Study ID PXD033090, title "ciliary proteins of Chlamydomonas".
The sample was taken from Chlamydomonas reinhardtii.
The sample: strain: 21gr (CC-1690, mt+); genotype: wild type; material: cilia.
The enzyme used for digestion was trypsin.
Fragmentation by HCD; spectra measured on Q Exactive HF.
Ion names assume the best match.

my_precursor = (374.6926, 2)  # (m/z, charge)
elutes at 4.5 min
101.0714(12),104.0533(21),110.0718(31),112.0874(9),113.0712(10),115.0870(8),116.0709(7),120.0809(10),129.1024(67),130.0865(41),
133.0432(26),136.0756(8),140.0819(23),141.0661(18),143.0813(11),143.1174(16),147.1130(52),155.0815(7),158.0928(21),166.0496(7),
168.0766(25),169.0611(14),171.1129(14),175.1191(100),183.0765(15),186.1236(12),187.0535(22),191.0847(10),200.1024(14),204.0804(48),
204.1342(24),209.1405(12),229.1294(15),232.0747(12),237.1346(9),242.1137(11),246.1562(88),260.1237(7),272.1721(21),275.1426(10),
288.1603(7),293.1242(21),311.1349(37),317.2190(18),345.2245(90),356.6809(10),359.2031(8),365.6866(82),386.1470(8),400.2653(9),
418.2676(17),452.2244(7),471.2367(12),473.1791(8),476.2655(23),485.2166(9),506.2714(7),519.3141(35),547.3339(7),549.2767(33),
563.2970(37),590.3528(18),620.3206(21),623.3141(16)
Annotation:
175.12: y1 +R
246.16: y2 +A
345.22: y3 +V
476.27: y4 +M
563.30: y5 +S
620.32: y6 +G
229.13: y2-NH3
168.08: b2-H2O
169.06: b2-NH3
386.15: b4-H2O
485.22: b5-H2O
101.07: a1
158.09: a2
365.69: prec-H2O++
104.05: immonium M
112.09: immonium R-NH3
Peptide call: QGSMVAR, firm
Formula: C29H53N11O10S; Monoisotopic mass: 747.3698 Da; Error: +1.2 ppm; Intensity explained: 40%; Bond coverage: 6 of 6; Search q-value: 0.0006; From protein: Uncharacterized protein (CHLRE_14g613600v5, A0A2K3CXG4); Residues: 132-138; Taxon: Chlamydomonas reinhardtii; Measured neutral mass: 747.371 Da